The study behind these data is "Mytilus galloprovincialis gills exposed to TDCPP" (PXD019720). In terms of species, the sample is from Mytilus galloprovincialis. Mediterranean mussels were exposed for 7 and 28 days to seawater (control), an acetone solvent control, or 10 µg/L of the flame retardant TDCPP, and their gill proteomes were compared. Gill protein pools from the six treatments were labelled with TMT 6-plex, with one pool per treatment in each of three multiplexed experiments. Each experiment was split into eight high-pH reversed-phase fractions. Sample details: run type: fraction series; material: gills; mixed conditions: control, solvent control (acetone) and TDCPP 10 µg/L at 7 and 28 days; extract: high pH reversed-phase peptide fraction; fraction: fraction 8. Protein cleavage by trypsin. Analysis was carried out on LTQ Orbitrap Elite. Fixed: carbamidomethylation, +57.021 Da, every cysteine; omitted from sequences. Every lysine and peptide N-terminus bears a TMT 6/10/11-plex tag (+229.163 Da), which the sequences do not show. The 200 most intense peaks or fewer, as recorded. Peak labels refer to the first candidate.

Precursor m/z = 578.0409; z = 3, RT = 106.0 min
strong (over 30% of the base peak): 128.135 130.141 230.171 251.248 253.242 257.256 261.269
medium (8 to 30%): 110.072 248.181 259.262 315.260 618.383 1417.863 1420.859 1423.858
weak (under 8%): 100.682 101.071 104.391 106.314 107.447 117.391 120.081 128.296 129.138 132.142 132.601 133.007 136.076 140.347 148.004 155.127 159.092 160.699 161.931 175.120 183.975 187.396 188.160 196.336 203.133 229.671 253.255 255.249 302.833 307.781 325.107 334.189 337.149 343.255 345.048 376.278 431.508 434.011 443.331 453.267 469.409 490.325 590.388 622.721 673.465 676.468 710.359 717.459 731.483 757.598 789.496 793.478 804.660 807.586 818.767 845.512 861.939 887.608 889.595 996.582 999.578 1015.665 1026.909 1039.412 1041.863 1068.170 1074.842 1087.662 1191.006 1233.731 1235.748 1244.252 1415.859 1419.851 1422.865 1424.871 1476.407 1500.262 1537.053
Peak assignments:
| m/z | ion |
|---|---|
| 376.278 | y1 |
| 887.608 | y4 |
| 1015.665 | y5 |
| 343.255 | b1 |
| 490.325 | b2 |
| 618.383 | b3 |
| 717.459 | b4 |
| 845.512 | b5 |
| 999.578 | b7 |
| 315.260 | a1 |
| 590.388 | a3 |
| 101.071 | imm(Q) |
| 120.081 | imm(F) |
| 230.171 | intact tag |
| 128.135 | tag reporter |
| 129.138 | tag reporter |
| 130.141 | tag reporter |
Call: LFQVQGPKK
ID confidence: fairly confident, 90%
Precursor mass error: -0.4 ppm
Bond coverage: 7 of 8
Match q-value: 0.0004
Order taken from the database: G6-P7